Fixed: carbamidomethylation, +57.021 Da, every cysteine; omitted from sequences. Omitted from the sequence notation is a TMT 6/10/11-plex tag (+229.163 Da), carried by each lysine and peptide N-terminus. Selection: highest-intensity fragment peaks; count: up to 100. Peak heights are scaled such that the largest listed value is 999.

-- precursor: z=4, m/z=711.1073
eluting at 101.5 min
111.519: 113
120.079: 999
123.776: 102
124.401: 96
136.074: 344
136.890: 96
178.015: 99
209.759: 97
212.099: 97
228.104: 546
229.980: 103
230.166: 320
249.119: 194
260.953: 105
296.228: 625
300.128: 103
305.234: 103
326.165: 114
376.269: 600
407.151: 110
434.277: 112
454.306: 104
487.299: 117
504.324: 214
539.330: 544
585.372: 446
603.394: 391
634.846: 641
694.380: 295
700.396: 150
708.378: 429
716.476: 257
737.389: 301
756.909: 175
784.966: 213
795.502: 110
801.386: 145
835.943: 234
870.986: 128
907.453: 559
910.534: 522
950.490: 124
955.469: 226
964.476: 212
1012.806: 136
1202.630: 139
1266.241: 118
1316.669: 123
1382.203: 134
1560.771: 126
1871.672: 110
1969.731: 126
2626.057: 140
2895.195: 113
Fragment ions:
| m/z | ion |
|---|---|
| 376.269 | y1 +K |
| 539.330 | y2 +Y |
| 801.386 | y4 +DM[Oxidation] |
| 700.396 | b4 |
| 634.846 | b9^2+ |
| 708.378 | b10^2+ +F |
| 756.909 | b11^2+ +P |
| 907.453 | b13^2+ +WD |
| 964.476 | b14^2+ +N |
| 737.389 | y4-CH4SO |
| 955.469 | b14-H2O^2+ |
| 120.079 | Imm-F |
| 136.074 | Imm-Y |
| 230.166 | tag ion |
Best candidate: DLLQ[Deamidated]VSRPEFPWDNIDM[Oxidation]YK - probable, 95%
Mods: deamidation on Q4 and oxidation on M17 | Intensity explained: 44% | Backbone bonds with an ion: 9 of 18 | Neutral mass: 2840.400 Da | Order not shown by the fragments: D1-Q4, V5-E9, W12-D13, D16-M17

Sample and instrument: Organism(s): Mus musculus. Conditions of this sample: run type: fraction series; material: striatum; mixed conditions: vehicle + L-dopa and sitagliptin + L-dopa; fraction: fraction 03. Proteins were digested with trypsin. Instrument: Orbitrap Exploris 240 (fragmentation by HCD).